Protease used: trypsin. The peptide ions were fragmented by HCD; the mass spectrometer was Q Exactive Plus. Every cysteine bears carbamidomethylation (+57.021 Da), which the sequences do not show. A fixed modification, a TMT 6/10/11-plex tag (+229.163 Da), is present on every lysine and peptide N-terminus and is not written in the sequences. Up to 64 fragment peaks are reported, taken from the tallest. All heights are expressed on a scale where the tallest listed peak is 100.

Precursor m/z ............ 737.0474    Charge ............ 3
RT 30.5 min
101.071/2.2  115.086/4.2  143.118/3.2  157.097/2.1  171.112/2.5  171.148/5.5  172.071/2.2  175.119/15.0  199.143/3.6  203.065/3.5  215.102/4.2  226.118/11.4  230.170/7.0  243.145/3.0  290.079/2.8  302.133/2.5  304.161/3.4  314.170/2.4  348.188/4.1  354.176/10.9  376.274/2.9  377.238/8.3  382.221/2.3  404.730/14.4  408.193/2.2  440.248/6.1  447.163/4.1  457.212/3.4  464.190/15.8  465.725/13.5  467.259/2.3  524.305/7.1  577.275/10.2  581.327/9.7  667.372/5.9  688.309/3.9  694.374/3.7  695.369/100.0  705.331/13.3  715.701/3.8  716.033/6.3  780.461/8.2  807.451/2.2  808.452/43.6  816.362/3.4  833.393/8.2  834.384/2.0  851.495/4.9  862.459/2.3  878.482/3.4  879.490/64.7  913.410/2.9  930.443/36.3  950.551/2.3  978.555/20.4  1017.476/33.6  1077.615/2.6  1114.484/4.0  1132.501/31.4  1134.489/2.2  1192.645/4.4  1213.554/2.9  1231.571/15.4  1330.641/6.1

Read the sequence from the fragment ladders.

The uncharged mass of the precursor at m/z 737.0474 (3+) is 2208.120 Da.

y ions: C-terminus first, starting mass water plus a proton (19.018):
y1 175.119: +156.101 = R
y2 304.161: +129.042 = E
y3 464.190: +160.029 = C(+57.02)
y4 577.275: +113.085 = L/I
y5 705.331: +128.056 = Q
y6 833.393: +128.062 = Q
y7 930.443: +97.050 = P
y8 1017.476: +87.033 = S
y9 1132.501: +115.025 = D
y10 1231.571: +99.070 = V
y11 1330.641: +99.070 = V
From the last y ion up to MH+: 878.49 = residues left unassigned

b ions, from the N-terminus, starting at a proton (1.007):
b1 377.238: +376.231 = F with the terminal +229.16
b2 524.305: +147.067 = F
b3 581.327: +57.022 = G
b4 695.369: +114.042 = N
b5 808.452: +113.083 = L/I
b6 879.490: +71.038 = A
b7 978.555: +99.065 = V
b9 1192.645: +214.090 = a gap that may be D + V (this step gives no order)

The peptide assignment is FFGNLAVVDSPQQICER, for which the calculated mass is 2208.120 Da. The steps do not tell L from I, so the letters chosen there are not shown by the ladders.

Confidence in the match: secure, 99%
Interpreted peaks:
mz,ion
695.37,b4
879.49,b6
808.45,b5
930.44,y7
1017.48,y8
1132.50,y9
978.56,b7
464.19,y3
1231.57,y10
175.12,y1
465.73,y7²⁺
705.33,y5
226.12,PQ internal
354.18,PQQ internal
577.28,y4
581.33,b3
377.24,b1
833.39,y6
780.46,a5
524.31,b2
230.17,tag ion
1330.64,y11
667.37,a4
171.15,VV-CO internal
851.50,a6
1192.65,b9
215.10,VD internal
447.16,y3-NH3
1114.48,y9-H2O
688.31,y5-NH3
199.14,VV internal
203.07,DS internal
816.36,y6-NH3
457.21,y7-NH3²⁺
304.16,y2
143.12,AV-CO internal
913.41,y7-NH3
1213.55,y10-H2O
290.08,CE internal
302.13,VDS internal
171.11,AV internal
314.17,VVD internal
467.26,PQQI internal
862.46,b6-NH3
172.07,GN internal
408.19,y6-H2O²⁺
101.07,Q immonium